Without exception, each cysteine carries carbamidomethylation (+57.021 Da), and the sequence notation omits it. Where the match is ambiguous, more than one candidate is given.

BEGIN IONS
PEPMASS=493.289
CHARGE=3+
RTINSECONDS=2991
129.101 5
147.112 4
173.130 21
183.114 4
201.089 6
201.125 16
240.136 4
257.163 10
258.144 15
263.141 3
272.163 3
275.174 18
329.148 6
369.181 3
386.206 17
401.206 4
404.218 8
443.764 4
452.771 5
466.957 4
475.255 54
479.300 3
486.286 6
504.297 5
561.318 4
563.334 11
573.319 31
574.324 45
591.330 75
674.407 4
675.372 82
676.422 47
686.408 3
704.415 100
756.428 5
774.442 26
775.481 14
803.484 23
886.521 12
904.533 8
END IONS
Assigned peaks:
* 147.112 = y1
* 173.130 = internal-SI-CO
* 183.114 = internal-SI-H2O
* 201.089 = internal-AE
* 201.125 = internal-SI
* 257.163 = y2-H2O
* 258.144 = y2-NH3
* 272.163 = internal-TVA
* 275.174 = y2
* 329.148 = internal-AEQ
* 386.206 = y3-H2O
* 401.206 = internal-TVAE
* 404.218 = y3
* 443.764 = b8-H2O²⁺
* 452.771 = b8²⁺
* 475.255 = y4
* 486.286 = b4-H2O
* 504.297 = b4
* 563.334 = a5
* 573.319 = b5-H2O
* 574.324 = y5
* 591.330 = b5
* 675.372 = y6
* 676.422 = a6
* 686.408 = b6-H2O
* 704.415 = b6
* 756.428 = y7-H2O
* 774.442 = y7
* 803.484 = b7
* 886.521 = b8-H2O
* 904.533 = b8
Shortlist: {"RLFSSIVTVAEQK": "firm"}
Modifications: none
Bond coverage: 9 of 12
Protein's organism: Homo sapiens
Precursor neutral mass: 1476.845 Da
Stretches of unproven order: R1-S4

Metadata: Taxonomy: Homo sapiens. Fragmentation was carried out by HCD.